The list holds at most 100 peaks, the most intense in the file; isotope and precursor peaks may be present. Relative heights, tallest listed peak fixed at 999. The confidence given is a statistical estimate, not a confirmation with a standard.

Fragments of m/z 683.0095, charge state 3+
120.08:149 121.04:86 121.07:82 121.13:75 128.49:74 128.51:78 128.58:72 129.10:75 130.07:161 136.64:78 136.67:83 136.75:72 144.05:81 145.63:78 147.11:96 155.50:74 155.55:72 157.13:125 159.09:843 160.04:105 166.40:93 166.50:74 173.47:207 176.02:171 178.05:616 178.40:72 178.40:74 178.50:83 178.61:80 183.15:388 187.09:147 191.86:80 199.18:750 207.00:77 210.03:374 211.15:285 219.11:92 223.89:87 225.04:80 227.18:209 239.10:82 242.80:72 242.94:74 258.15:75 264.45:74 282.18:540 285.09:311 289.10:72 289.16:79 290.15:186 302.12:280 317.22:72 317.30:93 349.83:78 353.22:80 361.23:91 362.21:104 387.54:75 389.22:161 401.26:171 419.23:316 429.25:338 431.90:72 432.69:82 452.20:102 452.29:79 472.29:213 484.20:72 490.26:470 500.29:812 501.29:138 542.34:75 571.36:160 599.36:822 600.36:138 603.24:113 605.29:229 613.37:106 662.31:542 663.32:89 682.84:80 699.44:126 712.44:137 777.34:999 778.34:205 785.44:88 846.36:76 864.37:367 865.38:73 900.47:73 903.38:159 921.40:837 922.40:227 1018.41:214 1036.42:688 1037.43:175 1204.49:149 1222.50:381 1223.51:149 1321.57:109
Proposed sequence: LIPIAFAVWDGSN[Deamidated]GDAGSQK
How sure: confident, 99%
Calculated mass: 2046.0058 Da; Precursor mass error: +0.4 ppm; Bonds covered: 13 of 19; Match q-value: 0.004; Order taken from the database: P3-A7, S18-Q19
Assignments: y(1) = 147.11; y(3) = 362.21; y(4) = 419.23; y(5) = 490.26; y(6) = 605.29; y(7) = 662.31; y(8) = 777.34; y(9) = 864.37; y(9)++ = 432.69; y(10) = 921.40; y(11) = 1036.42; y(12) = 1222.50; y(13) = 1321.57; b(2) = 227.18; y(1)-H2O = 129.10; y(2)-NH3 = 258.15; y(9)-H2O = 846.36; y(10)-H2O = 903.38; y(10)-H2O++ = 452.20; y(11)-H2O = 1018.41; y(12)-H2O = 1204.49; y(12)-NH3++ = 603.24; a(2) = 199.18; int IP-CO = 183.15; int IP = 211.15; int AF = 219.11; int PIA = 282.18; int AFA = 290.15; int WD = 302.12; int AFAV = 389.22; int PIAF = 429.25; int PIAFA = 500.29; int PIAFAV = 599.36; imm F = 120.08; imm W = 159.09; int PIAFA isotope = 501.29; int PIAFAV isotope = 600.36; y(7) isotope = 663.32; y(8) isotope = 778.34; y(9) isotope = 865.38; y(10) isotope = 922.40; y(11) isotope = 1037.43; y(12) isotope = 1223.51

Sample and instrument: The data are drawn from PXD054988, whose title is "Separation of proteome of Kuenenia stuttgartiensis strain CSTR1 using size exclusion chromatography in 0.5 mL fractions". Organism of origin: Candidatus Kuenenia stuttgartensis. Recorded for this sample: run type: fraction series; strain: CSTR1; material: cell extract; extract: size exclusion fraction F3 (0.5 mL); fraction: F3. Digest: trypsin. Which instrument and fragmentation? Orbitrap Fusion and HCD.